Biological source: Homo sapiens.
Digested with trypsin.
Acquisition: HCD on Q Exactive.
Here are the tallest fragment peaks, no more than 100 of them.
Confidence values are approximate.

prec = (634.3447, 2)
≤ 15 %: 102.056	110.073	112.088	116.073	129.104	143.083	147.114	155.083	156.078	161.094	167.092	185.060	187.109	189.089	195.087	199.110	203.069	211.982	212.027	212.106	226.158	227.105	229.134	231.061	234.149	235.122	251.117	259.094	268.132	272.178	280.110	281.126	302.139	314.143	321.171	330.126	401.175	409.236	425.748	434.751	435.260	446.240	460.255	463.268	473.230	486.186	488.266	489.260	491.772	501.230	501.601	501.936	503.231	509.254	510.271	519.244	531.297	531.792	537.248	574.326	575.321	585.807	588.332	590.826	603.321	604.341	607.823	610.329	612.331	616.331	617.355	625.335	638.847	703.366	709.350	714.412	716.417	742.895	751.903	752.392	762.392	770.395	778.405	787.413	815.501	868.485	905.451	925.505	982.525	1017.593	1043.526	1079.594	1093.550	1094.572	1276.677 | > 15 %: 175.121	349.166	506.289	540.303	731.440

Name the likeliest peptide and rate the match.
STPGGHPKPPHR - 0.99

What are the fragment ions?
m/z 110.07: imm H
m/z 112.09: imm R-NH3
m/z 155.08: int. PG
m/z 161.09: a2
m/z 175.12: y1
m/z 189.09: b2
m/z 199.11: int. TP
m/z 212.11: int. PGG
m/z 226.16: int. PK
m/z 235.12: int. HP
m/z 268.13: b3-H2O
m/z 349.17: int. PGGH
m/z 409.24: y3
m/z 434.75: y7++
m/z 463.27: y8++
m/z 489.26: y4-NH3
m/z 491.77: y9++
m/z 506.29: y4
m/z 509.25: a6
m/z 519.24: b6-H2O
m/z 531.79: y10-NH3++
m/z 537.25: b6
m/z 540.30: y10++
m/z 590.83: y11++
m/z 617.36: y5-NH3
m/z 625.34: precursor-H2O++
m/z 714.41: y6-NH3
m/z 731.44: y6
m/z 762.39: b8
m/z 868.49: y7
m/z 925.51: y8
m/z 982.53: y9
m/z 1079.59: y10
m/z 1093.55: b11

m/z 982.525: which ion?
m/z 982.525 is labelled y9, which refers to the last 9 residues (GGHPKPPHR), charge 1+.